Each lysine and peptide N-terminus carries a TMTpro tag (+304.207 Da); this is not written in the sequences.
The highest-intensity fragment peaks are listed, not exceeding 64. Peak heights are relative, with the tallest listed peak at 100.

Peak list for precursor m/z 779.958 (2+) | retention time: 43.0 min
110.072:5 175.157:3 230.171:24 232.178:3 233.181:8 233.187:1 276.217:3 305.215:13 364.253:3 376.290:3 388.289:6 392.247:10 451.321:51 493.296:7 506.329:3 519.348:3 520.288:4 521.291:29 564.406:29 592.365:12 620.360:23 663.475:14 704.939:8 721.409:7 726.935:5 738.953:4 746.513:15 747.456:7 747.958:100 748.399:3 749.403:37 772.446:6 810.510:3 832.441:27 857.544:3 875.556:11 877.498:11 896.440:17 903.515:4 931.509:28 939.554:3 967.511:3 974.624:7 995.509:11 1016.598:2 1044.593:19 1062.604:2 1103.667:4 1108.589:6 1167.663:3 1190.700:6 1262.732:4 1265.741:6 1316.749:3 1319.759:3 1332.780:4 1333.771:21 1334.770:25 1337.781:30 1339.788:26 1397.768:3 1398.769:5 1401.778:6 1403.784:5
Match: SEVEM[Oxidation]VIK
Confidence: near certain
Molecular formula: C56[13C]14H121N11[15N]4O21S
Cleavages seen: 7 of 7
Taxon: Mus musculus
Precursor neutral mass: 1557.901 Da
Assigned peaks: p-CH4SO++ 747.958; y1 451.321; b4 749.403; b2 521.291; y2 564.406; b6-CH4SO 931.509; b5-CH4SO 832.441; b3 620.360; b7-CH4SO 1044.593; b5 896.440; y4-CH4SO 746.513; y3 663.475; whole tag 305.215; a3 592.365; y5-CH4SO 875.556; b6 995.509; b1 392.247; a4 721.409; a2 493.296; y6-CH4SO 974.624; b7 1108.589; y7-CH4SO 1103.667; y4 810.510; a6 967.511; y5 939.554; a1 364.253; y7 1167.663

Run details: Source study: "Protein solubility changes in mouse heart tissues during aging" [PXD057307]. The sample is from Mus musculus. The sample: material: heart tissue; fraction: 31. Digestion was done with trypsin. Precursors were fragmented using HCD; instrument: Q Exactive HF.